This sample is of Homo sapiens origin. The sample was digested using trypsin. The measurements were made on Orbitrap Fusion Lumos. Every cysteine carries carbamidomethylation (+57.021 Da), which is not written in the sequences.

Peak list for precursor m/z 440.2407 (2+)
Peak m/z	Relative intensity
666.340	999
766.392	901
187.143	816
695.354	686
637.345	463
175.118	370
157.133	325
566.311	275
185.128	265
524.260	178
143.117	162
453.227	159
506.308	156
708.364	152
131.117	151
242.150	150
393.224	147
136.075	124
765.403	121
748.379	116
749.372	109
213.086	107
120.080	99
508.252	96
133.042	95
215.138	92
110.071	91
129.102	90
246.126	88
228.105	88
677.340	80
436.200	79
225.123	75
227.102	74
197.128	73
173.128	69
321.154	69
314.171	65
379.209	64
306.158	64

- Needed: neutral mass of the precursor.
  Multiplying (m/z − 1.00728) by 2 gives a neutral mass of 878.467 Da.

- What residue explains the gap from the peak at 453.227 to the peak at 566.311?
  Peak-to-peak difference 113.084; matches leucine or isoleucine (L/I), residue mass 113.084.

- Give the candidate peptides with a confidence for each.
  IAEIFMR
Match confidence: 99%

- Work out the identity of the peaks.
  m/z 766.39: y6
m/z 695.35: y5
m/z 175.12: y1
m/z 157.13: a2
m/z 566.31: y4
m/z 185.13: b2
m/z 453.23: y3
m/z 748.38: y6-H2O
m/z 120.08: imm F
m/z 677.34: y5-H2O
m/z 436.20: y3-NH3
m/z 314.17: b3
m/z 306.16: y2

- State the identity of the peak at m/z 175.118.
  The signal at m/z 175.118 is annotated y1: the last residue (R), charge 1+.

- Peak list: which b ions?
  b2 and b3.